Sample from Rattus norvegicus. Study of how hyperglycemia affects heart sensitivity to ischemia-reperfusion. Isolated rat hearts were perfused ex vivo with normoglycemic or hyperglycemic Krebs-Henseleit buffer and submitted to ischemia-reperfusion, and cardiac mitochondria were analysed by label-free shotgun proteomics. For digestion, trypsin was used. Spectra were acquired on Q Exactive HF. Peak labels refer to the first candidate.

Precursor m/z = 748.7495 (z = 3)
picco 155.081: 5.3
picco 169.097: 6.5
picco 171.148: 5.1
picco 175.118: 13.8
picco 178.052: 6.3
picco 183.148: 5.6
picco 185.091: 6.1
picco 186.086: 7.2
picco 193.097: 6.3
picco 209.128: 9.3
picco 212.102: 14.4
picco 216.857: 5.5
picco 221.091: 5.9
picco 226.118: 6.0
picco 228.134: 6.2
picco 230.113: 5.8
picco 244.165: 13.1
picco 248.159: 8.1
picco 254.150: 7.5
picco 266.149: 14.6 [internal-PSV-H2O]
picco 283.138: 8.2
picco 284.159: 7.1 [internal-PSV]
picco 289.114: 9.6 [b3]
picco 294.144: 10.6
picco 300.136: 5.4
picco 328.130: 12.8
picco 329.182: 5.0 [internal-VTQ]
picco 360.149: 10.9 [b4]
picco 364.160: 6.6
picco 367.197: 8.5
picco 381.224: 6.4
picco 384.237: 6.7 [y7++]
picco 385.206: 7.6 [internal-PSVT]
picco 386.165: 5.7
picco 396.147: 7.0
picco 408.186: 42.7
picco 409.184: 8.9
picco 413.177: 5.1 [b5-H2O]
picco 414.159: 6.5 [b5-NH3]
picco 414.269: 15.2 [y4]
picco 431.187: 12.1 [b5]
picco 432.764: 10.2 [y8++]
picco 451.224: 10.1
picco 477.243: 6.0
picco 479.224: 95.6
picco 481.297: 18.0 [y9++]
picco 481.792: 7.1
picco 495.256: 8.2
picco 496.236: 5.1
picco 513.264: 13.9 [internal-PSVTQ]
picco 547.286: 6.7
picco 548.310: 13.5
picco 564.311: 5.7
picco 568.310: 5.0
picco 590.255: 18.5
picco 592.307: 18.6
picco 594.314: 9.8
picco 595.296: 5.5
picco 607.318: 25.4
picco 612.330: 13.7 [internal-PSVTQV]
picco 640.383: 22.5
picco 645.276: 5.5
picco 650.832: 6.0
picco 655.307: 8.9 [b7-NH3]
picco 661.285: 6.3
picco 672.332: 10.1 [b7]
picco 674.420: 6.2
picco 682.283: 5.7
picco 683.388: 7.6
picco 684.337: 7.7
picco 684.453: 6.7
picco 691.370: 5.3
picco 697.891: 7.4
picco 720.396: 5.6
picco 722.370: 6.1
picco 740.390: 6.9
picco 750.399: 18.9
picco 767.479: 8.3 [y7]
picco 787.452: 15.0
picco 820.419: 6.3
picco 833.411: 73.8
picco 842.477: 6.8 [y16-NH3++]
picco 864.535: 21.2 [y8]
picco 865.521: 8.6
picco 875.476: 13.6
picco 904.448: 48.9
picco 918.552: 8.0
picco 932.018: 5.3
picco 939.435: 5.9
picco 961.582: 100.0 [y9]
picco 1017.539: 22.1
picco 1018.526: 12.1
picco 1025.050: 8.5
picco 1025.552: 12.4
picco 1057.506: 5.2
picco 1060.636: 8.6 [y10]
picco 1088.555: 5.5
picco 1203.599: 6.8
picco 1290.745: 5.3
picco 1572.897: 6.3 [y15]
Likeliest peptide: SSNAALQPSVTQVPPPQKPGLK (0.90)
Elemental formula: C99H166N28O31; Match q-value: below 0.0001; Taxon: Rattus norvegicus